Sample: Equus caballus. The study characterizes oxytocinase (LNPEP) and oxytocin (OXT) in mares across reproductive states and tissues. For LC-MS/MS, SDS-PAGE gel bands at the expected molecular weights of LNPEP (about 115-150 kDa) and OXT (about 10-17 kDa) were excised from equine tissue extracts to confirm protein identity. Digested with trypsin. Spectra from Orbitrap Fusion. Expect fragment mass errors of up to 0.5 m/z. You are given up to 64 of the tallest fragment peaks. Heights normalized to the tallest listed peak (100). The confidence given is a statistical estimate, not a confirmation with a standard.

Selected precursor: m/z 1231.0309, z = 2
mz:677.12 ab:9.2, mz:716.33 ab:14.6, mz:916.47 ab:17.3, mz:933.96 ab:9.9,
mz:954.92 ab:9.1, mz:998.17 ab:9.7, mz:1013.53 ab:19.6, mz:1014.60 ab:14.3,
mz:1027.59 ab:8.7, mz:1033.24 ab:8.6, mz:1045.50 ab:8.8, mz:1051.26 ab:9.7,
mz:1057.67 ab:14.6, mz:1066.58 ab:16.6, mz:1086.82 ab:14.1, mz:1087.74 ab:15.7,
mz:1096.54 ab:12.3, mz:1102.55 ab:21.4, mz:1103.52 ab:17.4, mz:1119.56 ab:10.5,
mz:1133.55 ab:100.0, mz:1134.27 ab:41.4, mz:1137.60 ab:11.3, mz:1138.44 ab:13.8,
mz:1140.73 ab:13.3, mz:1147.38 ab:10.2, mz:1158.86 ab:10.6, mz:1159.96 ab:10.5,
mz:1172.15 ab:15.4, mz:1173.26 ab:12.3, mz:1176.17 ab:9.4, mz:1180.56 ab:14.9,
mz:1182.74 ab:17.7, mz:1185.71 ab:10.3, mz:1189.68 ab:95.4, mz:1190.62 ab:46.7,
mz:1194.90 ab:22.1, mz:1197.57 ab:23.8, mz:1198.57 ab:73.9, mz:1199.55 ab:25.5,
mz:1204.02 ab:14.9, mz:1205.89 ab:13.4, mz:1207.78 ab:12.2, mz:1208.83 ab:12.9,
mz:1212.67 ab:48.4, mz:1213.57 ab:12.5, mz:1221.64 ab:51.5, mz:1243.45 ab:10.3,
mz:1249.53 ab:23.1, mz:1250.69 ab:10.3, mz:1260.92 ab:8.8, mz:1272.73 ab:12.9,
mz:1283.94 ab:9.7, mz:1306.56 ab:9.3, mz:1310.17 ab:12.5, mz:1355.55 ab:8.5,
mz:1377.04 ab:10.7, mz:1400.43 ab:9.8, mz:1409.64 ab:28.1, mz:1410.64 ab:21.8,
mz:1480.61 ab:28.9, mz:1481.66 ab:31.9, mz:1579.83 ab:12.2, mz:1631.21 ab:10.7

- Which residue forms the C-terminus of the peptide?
  Lysine (K).

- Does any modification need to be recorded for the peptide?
  Yes. Mods: carbamidomethylation on C1, oxidation on M3 and carbamidomethylation on C11.

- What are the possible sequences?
  C[Carbamidomethyl]EM[Oxidation]ASTGEVAC[Carbamidomethyl]FGESIHTAFLK
Confidence in the match: fairly high, 90%

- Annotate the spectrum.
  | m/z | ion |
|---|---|
| 716.33 | y6 |
| 916.47 | y8 |
| 1045.50 | y9 |
| 1102.55 | y10 |
| 1249.53 | y11 |
| 1409.64 | y12 |
| 1480.61 | y13 |
| 1579.83 | y14 |
| 933.96 | y17 2+ |
| 1221.64 | parent-H2O 2+ |
| 1103.52 | y10 iso1 |
| 1250.69 | y11 iso1 |
| 1410.64 | y12 iso1 |
| 1481.66 | y13 iso1 |